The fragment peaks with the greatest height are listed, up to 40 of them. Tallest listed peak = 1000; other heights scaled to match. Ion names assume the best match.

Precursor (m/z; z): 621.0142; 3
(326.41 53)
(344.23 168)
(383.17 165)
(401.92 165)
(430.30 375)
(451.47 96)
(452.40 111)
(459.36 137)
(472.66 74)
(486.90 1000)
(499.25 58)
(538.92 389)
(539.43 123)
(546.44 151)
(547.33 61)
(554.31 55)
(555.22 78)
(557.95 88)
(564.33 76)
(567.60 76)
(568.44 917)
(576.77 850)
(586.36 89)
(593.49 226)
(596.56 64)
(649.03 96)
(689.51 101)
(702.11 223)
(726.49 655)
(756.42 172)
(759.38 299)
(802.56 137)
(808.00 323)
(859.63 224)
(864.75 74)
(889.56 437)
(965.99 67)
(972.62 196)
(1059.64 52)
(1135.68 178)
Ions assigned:
ion	m/z
b7(2+)	486.90
b8(2+)	568.44
y7	726.49
y8	889.56
b6(2+)	430.30
b13(2+)	808.00
b12(2+)	759.38
b6	859.63
b11(2+)	702.11
b7	972.62
b8	1135.68
y3	344.23
b5(2+)	401.92
y4	459.36
b5	802.56
b4	689.51
b14(2+)	864.75
y10	1059.64
What it could be: {"(tmtpro)-AIAELGIYPAVDPLD": "very high, 99%"}
PTMs: a TMTpro tag on the N-terminus
Precursor error: +0.1 ppm
Matched intensity: 64%
Backbone bonds with an ion: 9 of 14
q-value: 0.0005
From protein: ATP synthase F(1) complex catalytic subunit beta, mitochondrial (Atp5f1b, P56480)
Protein positions: 388-402
Protein's organism: Mus musculus
Neutral mass: 1860.021 Da

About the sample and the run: Species sampled: Mus musculus. Sample conditions: material: retina; mixed conditions: nine mouse strains at 4, 12 and 18 months, both sexes, plus pooled carrier channel. Protease for the digest: trypsin. Fragment spectra were generated by CID and measured on Orbitrap Eclipse. MS2 resolution: low (0.5 m/z tolerance).